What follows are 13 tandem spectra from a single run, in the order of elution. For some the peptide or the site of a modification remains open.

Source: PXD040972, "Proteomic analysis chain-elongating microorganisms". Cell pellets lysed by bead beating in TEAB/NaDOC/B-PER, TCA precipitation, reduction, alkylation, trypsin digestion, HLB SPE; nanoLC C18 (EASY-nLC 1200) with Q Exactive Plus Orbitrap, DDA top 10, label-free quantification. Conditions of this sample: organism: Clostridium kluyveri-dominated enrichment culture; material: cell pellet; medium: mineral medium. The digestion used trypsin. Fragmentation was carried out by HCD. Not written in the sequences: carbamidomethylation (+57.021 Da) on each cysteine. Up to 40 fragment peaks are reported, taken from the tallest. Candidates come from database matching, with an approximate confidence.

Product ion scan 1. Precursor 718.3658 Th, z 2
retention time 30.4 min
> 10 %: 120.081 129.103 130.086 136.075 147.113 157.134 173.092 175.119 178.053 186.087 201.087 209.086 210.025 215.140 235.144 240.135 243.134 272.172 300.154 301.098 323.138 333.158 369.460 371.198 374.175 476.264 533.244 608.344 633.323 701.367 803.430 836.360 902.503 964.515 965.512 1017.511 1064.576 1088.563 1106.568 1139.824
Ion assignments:
- 147.113: y1
- 633.323: y5
- 803.430: y7
- 902.503: y8
- 1106.568: y10
- 201.087: b2
- 533.244: b5
- 129.103: y1-H2O
- 130.086: y1-NH3
- 1088.563: y10-H2O
- 173.092: a2
- 300.154: GIE internal
- 333.158: QGF internal
- 120.081: imm F
Best match: AEQGFVGIEDNKK via the M+1 peak
Estimated probability: 99%
Calculated monoisotopic mass: 1433.7151 Da; Observed mass: 1434.717 Da (M+1 peak); Order not shown by the fragments: A1-E2, G4-F5, G7-I8, E9-K12

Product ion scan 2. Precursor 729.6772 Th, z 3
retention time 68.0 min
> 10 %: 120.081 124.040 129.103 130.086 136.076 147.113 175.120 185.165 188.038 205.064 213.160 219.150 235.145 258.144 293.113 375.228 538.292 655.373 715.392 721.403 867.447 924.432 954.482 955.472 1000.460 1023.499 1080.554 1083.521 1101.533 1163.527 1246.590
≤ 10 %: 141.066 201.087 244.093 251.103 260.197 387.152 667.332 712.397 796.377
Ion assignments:
- 147.113: y1
- 375.228: y3
- 538.292: y4
- 667.332: y5
- 796.377: y6
- 924.432: y8
- 1023.499: y9
- 1000.460: b10
- 1163.527: b11
- 129.103: y1-H2O
- 130.086: y1-NH3
- 258.144: y2-H2O
- 244.093: DAG internal
- 387.152: AEDA internal
- 136.076: imm Y
Best match: IKEAEDAGADYVGAEEYVEK via the M+1 peak
Estimated probability: 90%
Calculated monoisotopic mass: 2185.0063 Da; Observed mass: 2186.010 Da (M+1 peak); Order not shown by the fragments: I1-D10, G13-A14, V18-E19

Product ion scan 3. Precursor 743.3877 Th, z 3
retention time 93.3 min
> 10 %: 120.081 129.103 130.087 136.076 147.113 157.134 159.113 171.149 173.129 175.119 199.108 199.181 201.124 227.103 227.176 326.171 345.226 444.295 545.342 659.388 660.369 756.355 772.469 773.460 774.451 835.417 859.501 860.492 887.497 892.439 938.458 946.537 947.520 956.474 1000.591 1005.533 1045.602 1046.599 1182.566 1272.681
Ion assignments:
- 175.119: y1
- 345.226: y3
- 444.295: y4
- 545.342: y5
- 660.369: y6
- 773.460: y7
- 860.492: y8
- 947.520: y9
- 1046.599: y10
- 1272.681: y12
- 227.176: b2
- 756.355: b8
- 956.474: b10
- 1182.566: b12
- 938.458: b10-H2O
- 199.181: a2
- 173.129: VT-CO internal
- 199.108: TP internal
- 201.124: VT internal
- 227.103: PE internal
- 326.171: PEV internal
Best match: IIGQDGGDVTPEVSSIN(deam)TVGLR
Estimated probability: 95%
Calculated monoisotopic mass: 2227.1332 Da; Observed mass: 2227.141 Da; Order not shown by the fragments: G3-D8, V9-T10, P11-E12, G20-L21

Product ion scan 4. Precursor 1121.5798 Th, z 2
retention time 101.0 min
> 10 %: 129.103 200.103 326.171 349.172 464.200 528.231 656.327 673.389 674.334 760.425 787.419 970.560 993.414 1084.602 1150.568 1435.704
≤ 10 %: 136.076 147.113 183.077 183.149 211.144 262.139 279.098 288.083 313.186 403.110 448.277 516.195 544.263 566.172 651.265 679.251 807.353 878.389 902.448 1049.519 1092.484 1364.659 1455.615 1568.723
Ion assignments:
- 147.113: y1
- 448.277: y4
- 673.389: y6
- 760.425: y7
- 970.560: y9
- 1084.602: y10
- 200.103: b2
- 313.186: b3
- 129.103: y1-H2O
- 183.077: b2-NH3
Best match: AQISDLDIDSVNPISPQTSLK via the M+1 peak
Estimated probability: 90%
Calculated monoisotopic mass: 2240.1536 Da; Observed mass: 2241.145 Da (M+1 peak); Order not shown by the fragments: A1-Q2, S4-V11, P13-I14, P16-Q17, T18-L20

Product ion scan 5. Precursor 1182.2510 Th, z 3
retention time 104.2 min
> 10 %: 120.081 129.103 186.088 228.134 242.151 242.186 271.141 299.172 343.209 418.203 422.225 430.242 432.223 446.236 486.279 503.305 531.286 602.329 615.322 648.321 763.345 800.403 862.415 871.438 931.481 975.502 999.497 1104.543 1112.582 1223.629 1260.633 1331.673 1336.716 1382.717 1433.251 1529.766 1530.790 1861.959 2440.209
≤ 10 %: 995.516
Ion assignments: no assignments
Best match: unidentified
Observed mass: 3543.731 Da

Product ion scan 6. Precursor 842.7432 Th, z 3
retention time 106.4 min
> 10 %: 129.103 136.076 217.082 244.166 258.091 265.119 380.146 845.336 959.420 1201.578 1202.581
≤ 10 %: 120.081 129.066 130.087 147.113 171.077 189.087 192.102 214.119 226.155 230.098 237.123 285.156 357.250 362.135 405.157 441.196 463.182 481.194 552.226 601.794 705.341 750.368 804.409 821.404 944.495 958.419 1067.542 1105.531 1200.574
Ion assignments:
- 147.113: y1
- 705.341: y7
- 804.409: y8
- 189.087: b2
- 129.103: y1-H2O
- 130.087: y1-NH3
- 171.077: b2-H2O
Best match: STMENLKDM(ox)IDVNTIVGDAVESK via the M+1 peak
Estimated probability: 45%
Alternative assignments: STM(ox)ENLKDMIDVNTIVGDAVESK via the M+1 peak (15%)
Observed mass: 2525.208 Da (M+1 peak)

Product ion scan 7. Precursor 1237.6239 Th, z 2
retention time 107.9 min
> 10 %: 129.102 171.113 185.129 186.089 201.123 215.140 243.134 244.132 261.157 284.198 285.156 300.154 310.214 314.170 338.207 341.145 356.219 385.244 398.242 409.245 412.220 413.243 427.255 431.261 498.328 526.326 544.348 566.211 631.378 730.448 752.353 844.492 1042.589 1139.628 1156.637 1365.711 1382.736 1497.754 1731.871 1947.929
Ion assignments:
- 261.157: y2
- 431.261: y4
- 544.348: y5
- 631.378: y6
- 730.448: y7
- 844.492: y8
- 1042.589: y10
- 1156.637: y11
- 1382.736: y13
- 1497.754: y14
- 1731.871: y16
- 1947.929: y18
- 243.134: b2
- 356.219: b3
- 427.255: b4
- 526.326: b5
- 129.102: y1-H2O
- 244.132: y2-NH3
- 1139.628: y11-NH3
- 1365.711: y13-NH3
- 338.207: b3-H2O
- 409.245: b4-H2O
- 215.140: a2
- 498.328: a5
- 171.113: AV internal
- 185.129: IA internal
- 201.123: VT internal
- 284.198: IAV internal
- 285.156: GLN internal
- 341.145: PEN internal
- 385.244: IAVT internal
- 398.242: LGLN internal
- 412.220: PTNV internal
Best match: EIIAVTDSFDPENPTNVSLGLNK via the M+1 peak
Estimated probability: 99%
Calculated monoisotopic mass: 2472.2384 Da; Observed mass: 2473.233 Da (M+1 peak); Order not shown by the fragments: E1-I2, T6-D7, S8-F9, P11-E12, P14-T15, G20-L21, N22-K23

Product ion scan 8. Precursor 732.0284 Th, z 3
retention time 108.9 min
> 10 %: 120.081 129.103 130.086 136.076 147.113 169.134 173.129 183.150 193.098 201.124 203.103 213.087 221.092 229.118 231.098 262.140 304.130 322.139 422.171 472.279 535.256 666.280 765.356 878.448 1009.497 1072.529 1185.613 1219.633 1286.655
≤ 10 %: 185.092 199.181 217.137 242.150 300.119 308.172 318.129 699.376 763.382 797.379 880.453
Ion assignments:
- 147.113: y1
- 262.140: y2
- 422.171: y3
- 535.256: y4
- 878.448: y7
- 1072.529: y9
- 1185.613: y10
- 1286.655: y11
- 221.092: b2
- 322.139: b3
- 129.103: y1-H2O
- 130.086: y1-NH3
- 763.382: y13-NH3++
- 304.130: b3-H2O
- 193.098: a2
- 173.129: SL-CO internal
- 201.124: SL internal
- 203.103: TE-CO internal
- 213.087: TE-H2O internal
- 231.098: TE internal
- 242.150: LQ internal
- 300.119: TES-H2O internal
- 308.172: IGH internal
- 318.129: TES internal
- 136.076: imm Y
Best match: GYTESLQQTIGHIVMICDK via the M+1 peak
Estimated probability: 98%
Calculated monoisotopic mass: 2192.0606 Da; Observed mass: 2193.063 Da (M+1 peak); Order not shown by the fragments: G1-Y2, E4-Q8, G11-H12, I13-M15

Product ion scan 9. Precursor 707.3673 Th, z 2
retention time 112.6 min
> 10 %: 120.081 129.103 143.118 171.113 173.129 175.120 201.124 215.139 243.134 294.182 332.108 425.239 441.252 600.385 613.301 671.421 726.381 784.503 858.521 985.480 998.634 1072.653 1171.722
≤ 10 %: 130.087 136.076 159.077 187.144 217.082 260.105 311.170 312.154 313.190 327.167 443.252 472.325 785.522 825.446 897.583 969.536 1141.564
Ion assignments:
- 294.182: y2
- 441.252: y3
- 613.301: y5
- 726.381: y6
- 825.446: y7
- 985.480: y8
- 1141.564: y10
- 171.113: b2
- 129.103: y1-H2O
- 130.087: y1-NH3
- 311.170: b4-H2O
- 143.118: a2
- 120.081: imm F
Best match: GITGVCVLGDFFK via the M+1 peak
Estimated probability: 99%
Calculated monoisotopic mass: 1411.7170 Da; Observed mass: 1412.720 Da (M+1 peak); Order not shown by the fragments: G1-I2, G4-V5, G9-D10, F12-K13

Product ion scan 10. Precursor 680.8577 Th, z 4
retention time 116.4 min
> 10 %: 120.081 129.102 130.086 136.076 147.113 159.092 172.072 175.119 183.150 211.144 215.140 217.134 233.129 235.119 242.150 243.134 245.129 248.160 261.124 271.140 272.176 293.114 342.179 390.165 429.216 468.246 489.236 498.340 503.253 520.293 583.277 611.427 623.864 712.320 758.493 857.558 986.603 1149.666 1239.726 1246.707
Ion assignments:
- 147.113: y1
- 248.160: y2
- 468.246: y4
- 583.277: y5
- 712.320: y6
- 520.293: b4
- 129.102: y1-H2O
- 130.086: y1-NH3
- 242.150: IAG internal
- 271.140: GNV internal
- 342.179: PFP internal
- 120.081: imm F
- 136.076: imm Y
Best match: KFPFPIAGNVIPHIDTFLEN(deam)GYTK via the M+1 peak
Estimated probability: 80%
Observed mass: 2719.402 Da (M+1 peak)

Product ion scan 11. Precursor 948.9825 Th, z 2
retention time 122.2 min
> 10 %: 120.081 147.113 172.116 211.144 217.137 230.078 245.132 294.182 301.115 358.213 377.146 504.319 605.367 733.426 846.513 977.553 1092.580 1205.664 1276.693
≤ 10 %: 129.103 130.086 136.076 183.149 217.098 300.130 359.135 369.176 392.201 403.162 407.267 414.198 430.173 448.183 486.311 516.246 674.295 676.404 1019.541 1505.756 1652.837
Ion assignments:
- 147.113: y1
- 294.182: y2
- 407.267: y3
- 504.319: y4
- 605.367: y5
- 676.404: y6
- 733.426: y7
- 846.513: y8
- 977.553: y9
- 1092.580: y10
- 1205.664: y11
- 1276.693: y12
- 1652.837: y15
- 245.132: b2
- 392.201: b3
- 129.103: y1-H2O
- 130.086: y1-NH3
- 486.311: y4-H2O
- 674.295: b6-H2O
- 217.137: a2
- 183.149: PL-CO internal
- 211.144: PL internal
- 230.078: NN(deam) internal
- 301.115: NN(deam)A internal
- 358.213: PLF internal
- 377.146: FNN(deam) internal
- 414.198: NN(deam)AI internal
- 448.183: FNN(deam)A internal
- 120.081: imm F
Best match: MIFNN(deam)AIDMIGATPLFK
Estimated probability: 50%
Alternative assignments: MIFN(deam)NAIDMIGATPLFK (50%)
Observed mass: 1895.950 Da

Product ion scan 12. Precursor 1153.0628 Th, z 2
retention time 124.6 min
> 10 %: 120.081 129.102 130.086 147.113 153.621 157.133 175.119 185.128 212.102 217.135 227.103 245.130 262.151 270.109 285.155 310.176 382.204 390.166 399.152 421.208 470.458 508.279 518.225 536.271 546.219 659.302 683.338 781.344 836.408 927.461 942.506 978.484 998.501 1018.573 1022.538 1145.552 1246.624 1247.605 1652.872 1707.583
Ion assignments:
- 147.113: y1
- 310.176: y2
- 536.271: y4
- 683.338: y5
- 927.461: y7
- 998.501: y8
- 1145.552: y9
- 1246.624: y10
- 185.128: b2
- 129.102: y1-H2O
- 130.086: y1-NH3
- 421.208: y3-H2O
- 382.204: b4-H2O
- 781.344: b8-NH3
- 157.133: a2
- 212.102: NP internal
- 217.135: PF-CO internal
- 227.103: PE internal
- 245.130: PF internal
- 270.109: PGD internal
- 390.166: PEY internal
- 399.152: PGDE internal
- 546.219: PGDEF internal
- 659.302: PGDEFI internal
- 120.081: imm F
Best match: ALTNPGDEFITFAPFFPEYK via the M+1 peak
Estimated probability: 85%
Alternative assignments: ALTN(deam)PGDEFITFAPFFPEYK (5%)
Calculated monoisotopic mass: 2303.1150 Da; Observed mass: 2304.111 Da (M+1 peak); Order not shown by the fragments: A1-L2, T3-I10, P14-F15, P17-E18

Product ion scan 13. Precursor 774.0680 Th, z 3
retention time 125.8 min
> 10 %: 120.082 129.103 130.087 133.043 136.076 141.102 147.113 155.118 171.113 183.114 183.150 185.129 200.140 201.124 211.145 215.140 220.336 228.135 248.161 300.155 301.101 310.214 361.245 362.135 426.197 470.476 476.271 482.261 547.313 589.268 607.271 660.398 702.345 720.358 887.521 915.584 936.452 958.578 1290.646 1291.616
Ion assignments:
- 147.113: y1
- 248.161: y2
- 361.245: y3
- 476.271: y4
- 547.313: y5
- 660.398: y6
- 887.521: y8
- 1290.646: y12
- 228.135: b2
- 607.271: b5
- 720.358: b6
- 129.103: y1-H2O
- 130.087: y1-NH3
- 426.197: b4-H2O
- 589.268: b5-H2O
- 702.345: b6-H2O
- 200.140: a2
- 183.150: IP-CO internal
- 185.129: IA internal
- 211.145: IP internal
- 215.140: LT internal
- 300.155: IAD internal
- 310.214: PIV internal
- 482.261: PIVGD internal
- 133.043: imm C(cam)
- 136.076: imm Y
Best match: NLDTYIPIVGDCANIIADLTK via the M+1 peak
Estimated probability: 99%
Calculated monoisotopic mass: 2318.1828 Da; Observed mass: 2319.182 Da (M+1 peak); Order not shown by the fragments: N1-L2, D3-Y5, P7-V9, G10-A13, N14-I15